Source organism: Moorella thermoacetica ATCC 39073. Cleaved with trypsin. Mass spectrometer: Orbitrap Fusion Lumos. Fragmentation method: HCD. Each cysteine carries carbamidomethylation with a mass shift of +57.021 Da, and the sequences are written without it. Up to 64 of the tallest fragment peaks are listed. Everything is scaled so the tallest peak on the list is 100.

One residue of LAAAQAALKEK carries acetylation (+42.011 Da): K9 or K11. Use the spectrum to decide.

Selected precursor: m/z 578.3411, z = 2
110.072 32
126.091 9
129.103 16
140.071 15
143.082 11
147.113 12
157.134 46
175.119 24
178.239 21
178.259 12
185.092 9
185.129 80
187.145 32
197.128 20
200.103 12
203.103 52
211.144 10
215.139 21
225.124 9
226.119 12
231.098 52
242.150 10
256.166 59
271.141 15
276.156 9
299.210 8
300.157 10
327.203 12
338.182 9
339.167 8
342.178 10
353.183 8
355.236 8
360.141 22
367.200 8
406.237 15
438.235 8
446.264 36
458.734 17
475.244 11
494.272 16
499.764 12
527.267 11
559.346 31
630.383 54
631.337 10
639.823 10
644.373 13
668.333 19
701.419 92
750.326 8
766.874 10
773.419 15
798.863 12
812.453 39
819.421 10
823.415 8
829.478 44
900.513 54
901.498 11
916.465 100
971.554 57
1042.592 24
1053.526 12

Modification site K9, peptide LAAAQAALK(ac)EK. K9 accounts for y1 at 147.113 and y2 at 276.156, which K11 cannot do.

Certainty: 90%
Explained peaks: {"126.091": "Imm-K(ac)-17", "129.103": "y1-18", "143.082": "int(AA)", "147.113": "y1", "157.134": "a2", "185.129": "b2", "200.103": "int(AQ)", "256.166": "b3", "271.141": "int(AAQ)", "276.156": "y2", "299.210": "a4", "300.157": "int(K(ac)E)", "327.203": "b4", "342.178": "int(AAAQ)", "355.236": "int(ALK(ac))", "406.237": "y7-18(2+)", "438.235": "b5-17", "446.264": "y3", "559.346": "y4", "630.383": "y5", "701.419": "y6", "812.453": "y7-17", "829.478": "y7", "900.513": "y8", "971.554": "y9", "1042.592": "y10"}